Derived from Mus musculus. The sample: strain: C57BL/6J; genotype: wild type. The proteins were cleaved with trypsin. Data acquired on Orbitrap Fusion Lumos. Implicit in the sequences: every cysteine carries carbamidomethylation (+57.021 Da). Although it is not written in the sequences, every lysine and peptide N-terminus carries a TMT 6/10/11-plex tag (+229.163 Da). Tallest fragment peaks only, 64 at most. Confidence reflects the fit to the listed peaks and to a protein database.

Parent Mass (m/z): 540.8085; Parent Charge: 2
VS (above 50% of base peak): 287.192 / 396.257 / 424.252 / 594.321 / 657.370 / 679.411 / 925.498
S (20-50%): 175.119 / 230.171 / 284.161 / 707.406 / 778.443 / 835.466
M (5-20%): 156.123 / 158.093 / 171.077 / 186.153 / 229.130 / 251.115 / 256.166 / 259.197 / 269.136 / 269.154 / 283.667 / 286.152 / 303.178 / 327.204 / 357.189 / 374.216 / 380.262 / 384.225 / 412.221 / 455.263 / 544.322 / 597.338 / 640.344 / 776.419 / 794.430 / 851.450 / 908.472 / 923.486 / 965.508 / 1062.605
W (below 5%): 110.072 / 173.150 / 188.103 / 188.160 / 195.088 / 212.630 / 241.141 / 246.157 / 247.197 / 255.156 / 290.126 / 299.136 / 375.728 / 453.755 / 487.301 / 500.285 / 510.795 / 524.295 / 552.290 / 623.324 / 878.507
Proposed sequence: GHP(ox)GLAGAR
Probability correct: 0.90
PTMs: oxidation on P3
Theoretical neutral mass: 1079.6039 Da
Mass error: -1.3 ppm
Intensity explained: 75%
Bonds covered: 8 of 8
Source protein: Collagen alpha-2(I) chain (Col1a2, Q01149)
Residues whose order the peaks leave open: none
Labelled peaks: 594.321 b4 | 424.252 b2 | 679.411 a5 | 396.257 a2 | 287.192 b1 | 657.370 y7 | 175.119 y1 | 707.406 b5 | 230.171 tag ion | 835.466 b7 | 778.443 b6 | 284.161 internal P(ox)GL | 158.093 y1-NH3 | 259.197 a1 | 171.077 internal P(ox)G | 286.152 y3-NH3 | 640.344 y7-NH3 | 357.189 y4-NH3 | 794.430 y8 | 374.216 y4 | 251.115 internal HP(ox) | 229.130 y2-NH3 | 544.322 y6 | 303.178 y3 | 412.221 internal P(ox)GLAG | 453.755 b8++ | 487.301 y5 | 246.157 y2 | 110.072 immonium H